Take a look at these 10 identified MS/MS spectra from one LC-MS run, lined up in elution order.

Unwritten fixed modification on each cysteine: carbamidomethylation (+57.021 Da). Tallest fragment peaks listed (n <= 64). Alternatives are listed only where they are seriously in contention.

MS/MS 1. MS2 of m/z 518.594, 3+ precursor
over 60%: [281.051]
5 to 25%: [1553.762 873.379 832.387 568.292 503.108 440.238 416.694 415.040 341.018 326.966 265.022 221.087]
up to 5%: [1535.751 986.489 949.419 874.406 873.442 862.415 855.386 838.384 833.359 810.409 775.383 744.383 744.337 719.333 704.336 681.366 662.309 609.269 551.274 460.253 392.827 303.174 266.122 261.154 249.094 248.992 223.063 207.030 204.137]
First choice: LDRETEELQHQR
How sure: 0.90
Fragment matches: 303.174 y2; 440.238 y3; 568.292 y4; 681.366 y5; 810.409 y6; 744.337 b6; 873.379 b7; 986.489 b8; 551.274 y4-NH3; 855.386 b7-H2O

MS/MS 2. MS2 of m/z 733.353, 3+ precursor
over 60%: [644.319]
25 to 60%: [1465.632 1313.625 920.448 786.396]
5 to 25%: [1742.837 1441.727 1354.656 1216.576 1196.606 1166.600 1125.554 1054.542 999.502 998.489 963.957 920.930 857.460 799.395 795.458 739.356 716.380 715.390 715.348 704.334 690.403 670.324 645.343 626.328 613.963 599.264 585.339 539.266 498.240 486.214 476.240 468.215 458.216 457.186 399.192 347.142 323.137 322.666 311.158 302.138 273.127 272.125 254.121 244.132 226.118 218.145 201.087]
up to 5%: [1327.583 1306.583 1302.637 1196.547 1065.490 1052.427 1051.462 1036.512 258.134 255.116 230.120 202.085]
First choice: EAASPTEAKPEETAAAPAEEAK
How sure: 0.99
Fragment matches: 476.240 y4; 644.319 y6; 322.666 y6^2; 715.348 y7; 786.396 y8; 1216.576 y12; 1313.625 y13; 1441.727 y14; 1742.837 y17; 920.448 y18^2; 963.957 y19^2; 999.502 y20^2; 201.087 b2; 272.125 b3; 458.216 y4-H2O; 244.132 a3; 599.264 internal-PEETAA

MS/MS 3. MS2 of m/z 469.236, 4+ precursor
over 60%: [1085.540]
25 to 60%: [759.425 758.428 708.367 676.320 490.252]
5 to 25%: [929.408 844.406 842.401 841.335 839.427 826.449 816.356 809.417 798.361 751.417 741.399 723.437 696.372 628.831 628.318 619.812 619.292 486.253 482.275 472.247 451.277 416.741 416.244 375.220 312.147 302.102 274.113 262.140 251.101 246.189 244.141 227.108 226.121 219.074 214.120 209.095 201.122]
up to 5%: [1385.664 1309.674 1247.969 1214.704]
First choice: SRVEVERDNLGEDLDK
How sure: 0.99
Fragment matches: 262.140 y2; 375.220 y3; 490.252 y4; 619.292 y5; 676.320 y6; 244.141 b2; 472.247 b4; 486.253 b8^2; 1085.540 b9; 628.318 b11^2; 1385.664 y12-NH3; 839.427 b7-NH3; 619.812 b11-NH3^2

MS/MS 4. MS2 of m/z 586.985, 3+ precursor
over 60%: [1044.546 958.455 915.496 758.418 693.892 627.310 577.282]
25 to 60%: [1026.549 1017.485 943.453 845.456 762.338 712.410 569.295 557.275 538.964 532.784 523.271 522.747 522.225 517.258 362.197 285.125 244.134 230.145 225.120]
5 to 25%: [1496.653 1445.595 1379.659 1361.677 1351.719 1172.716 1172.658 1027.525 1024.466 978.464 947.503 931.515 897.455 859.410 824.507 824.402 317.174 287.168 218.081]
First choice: SGVELTKPTHFTVNTK
How sure: 0.90
Fragment matches: 362.197 y3; 947.503 y8; 1044.546 y9; 1172.658 y10; 693.892 y12^2; 758.418 y13^2; 244.134 b3; 230.145 y2-H2O; 1026.549 y9-H2O; 1027.525 y9-NH3; 569.295 b6-H2O

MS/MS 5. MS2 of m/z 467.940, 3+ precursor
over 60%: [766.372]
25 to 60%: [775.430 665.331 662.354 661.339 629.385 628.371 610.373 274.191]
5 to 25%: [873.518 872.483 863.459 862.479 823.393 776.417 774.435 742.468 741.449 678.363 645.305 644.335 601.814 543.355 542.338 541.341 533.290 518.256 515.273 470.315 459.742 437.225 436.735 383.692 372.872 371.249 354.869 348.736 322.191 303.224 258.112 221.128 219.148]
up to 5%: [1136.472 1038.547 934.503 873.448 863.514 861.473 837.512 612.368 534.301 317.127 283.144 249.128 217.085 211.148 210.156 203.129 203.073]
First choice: RLTVASLQESGLK
How sure: 0.90
Fragment matches: 533.290 y5; 661.339 y6; 774.435 y7; 861.473 y8; 470.315 b4; 541.341 b5; 628.371 b6; 741.449 b7; 515.273 y5-H2O; 644.335 y6-NH3; 610.373 b6-H2O; 534.301 b10-H2O^2

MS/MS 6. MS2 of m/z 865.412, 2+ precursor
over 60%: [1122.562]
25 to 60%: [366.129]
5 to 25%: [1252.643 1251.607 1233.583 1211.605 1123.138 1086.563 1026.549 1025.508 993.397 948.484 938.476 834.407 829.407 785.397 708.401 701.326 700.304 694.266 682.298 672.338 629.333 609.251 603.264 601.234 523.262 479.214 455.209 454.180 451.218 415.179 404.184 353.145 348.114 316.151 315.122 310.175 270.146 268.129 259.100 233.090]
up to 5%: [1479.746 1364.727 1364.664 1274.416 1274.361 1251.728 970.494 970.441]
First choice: YSDIEPSTEGEVIYK
How sure: 0.99
Fragment matches: 310.175 y2; 708.401 y6; 938.476 y8; 1025.508 y9; 1122.562 y10; 1251.607 y11; 1479.746 y13; 366.129 b3; 479.214 b4; 1233.583 y11-H2O; 233.090 b2-H2O; 348.114 b3-H2O; 451.218 a4; 316.151 internal-SDI; 415.179 internal-EPST

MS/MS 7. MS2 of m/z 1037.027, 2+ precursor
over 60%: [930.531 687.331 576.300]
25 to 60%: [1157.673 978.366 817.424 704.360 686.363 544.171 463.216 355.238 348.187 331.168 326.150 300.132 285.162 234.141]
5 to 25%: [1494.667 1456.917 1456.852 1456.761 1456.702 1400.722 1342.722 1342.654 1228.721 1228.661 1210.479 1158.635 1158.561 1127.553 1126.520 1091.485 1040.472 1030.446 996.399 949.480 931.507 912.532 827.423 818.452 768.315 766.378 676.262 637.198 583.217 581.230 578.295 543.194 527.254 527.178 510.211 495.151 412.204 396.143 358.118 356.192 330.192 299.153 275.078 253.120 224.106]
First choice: INGATCNNANILLQIDNSK
How sure: 0.99
Fragment matches: 234.141 y2; 348.187 y3; 463.216 y4; 576.300 y5; 704.360 y6; 930.531 y8; 1157.673 y10; 1342.722 y12; 1456.761 y13; 356.192 b4; 1030.446 b10; 687.331 y6-NH3; 912.532 y8-H2O; 300.132 internal-NNA; 355.238 internal-LLQ

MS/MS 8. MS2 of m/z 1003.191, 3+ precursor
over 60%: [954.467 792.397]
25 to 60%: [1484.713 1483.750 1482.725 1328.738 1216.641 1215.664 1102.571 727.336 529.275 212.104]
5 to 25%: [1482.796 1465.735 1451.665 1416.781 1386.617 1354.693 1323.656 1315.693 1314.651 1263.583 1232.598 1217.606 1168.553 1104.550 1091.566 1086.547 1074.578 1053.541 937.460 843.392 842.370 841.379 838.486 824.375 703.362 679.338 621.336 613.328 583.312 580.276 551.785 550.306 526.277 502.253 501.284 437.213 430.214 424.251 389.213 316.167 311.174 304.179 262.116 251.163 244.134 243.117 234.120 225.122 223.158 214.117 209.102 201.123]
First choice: HIADLAGNPDVILPVPAFNVINGGSHAGNK
How sure: 0.90
From protein: phosphopyruvate hydratase (LOC110491163, A0A8C7UBX4)
Residues: 225-254
Fragment matches: 389.213 y4; 526.277 y5; 727.336 y8; 841.379 y9; 954.467 y10; 1053.541 y11; 1314.651 y13; 1482.725 y15; 437.213 b4; 550.306 b5; 621.336 b6; 311.174 b6^2; 792.397 b8; 1216.641 b12; 824.375 y9-NH3; 937.460 y10-NH3; 1465.735 y15-NH3; 304.179 b3-H2O; 223.158 a2; 316.167 internal-PAF; 529.275 internal-PAFNV

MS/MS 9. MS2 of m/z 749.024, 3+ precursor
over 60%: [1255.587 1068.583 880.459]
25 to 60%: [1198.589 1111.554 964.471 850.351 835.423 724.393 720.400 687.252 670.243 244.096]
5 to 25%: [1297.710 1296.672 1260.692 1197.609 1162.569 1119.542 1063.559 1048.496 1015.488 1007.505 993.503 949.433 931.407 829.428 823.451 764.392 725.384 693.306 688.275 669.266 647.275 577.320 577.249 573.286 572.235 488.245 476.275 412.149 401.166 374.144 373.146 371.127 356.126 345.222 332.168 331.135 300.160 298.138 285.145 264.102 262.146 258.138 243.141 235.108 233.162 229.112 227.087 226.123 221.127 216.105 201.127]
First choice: WGEAGADYVVESTGVFTTIDK
How sure: 0.90
Fragment matches: 476.275 y4; 577.320 y5; 724.393 y6; 823.451 y7; 1197.609 y11; 1296.672 y12; 373.146 b3; 572.235 b6; 850.351 b8; 669.266 b7-H2O; 931.407 b9-H2O

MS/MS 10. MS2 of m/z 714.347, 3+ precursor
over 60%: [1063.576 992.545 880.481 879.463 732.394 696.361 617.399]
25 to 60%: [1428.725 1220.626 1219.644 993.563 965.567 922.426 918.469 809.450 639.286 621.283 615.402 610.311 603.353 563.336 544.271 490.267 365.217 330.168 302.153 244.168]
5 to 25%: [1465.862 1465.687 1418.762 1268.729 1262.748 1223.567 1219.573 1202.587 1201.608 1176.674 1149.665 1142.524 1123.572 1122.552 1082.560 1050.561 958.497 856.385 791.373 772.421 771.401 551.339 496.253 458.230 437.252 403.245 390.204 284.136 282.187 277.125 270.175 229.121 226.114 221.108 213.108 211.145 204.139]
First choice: HWLDSPWPGFFNLDGQPK
How sure: 0.90
Fragment matches: 244.168 y2; 544.271 y5; 771.401 y7; 918.469 y8; 1122.552 y10; 610.311 y11^2; 639.286 b5; 922.426 b7; 1223.567 b10; 1201.608 y11-H2O; 1202.587 y11-NH3; 621.283 b5-H2O

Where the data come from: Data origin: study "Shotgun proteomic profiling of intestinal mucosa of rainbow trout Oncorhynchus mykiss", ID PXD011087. The analysed material came from Oncorhynchus mykiss. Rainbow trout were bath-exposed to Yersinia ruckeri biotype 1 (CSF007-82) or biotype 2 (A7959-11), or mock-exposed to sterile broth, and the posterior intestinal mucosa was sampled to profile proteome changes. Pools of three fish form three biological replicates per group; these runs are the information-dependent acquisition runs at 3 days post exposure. Experimental condition: material: posterior intestinal mucosa; treatment: mock exposure (sterile tryptic soya broth); time: 3 days post exposure; extract: FASP tryptic digest. The proteins were cleaved with trypsin. Data acquired on TripleTOF 5600.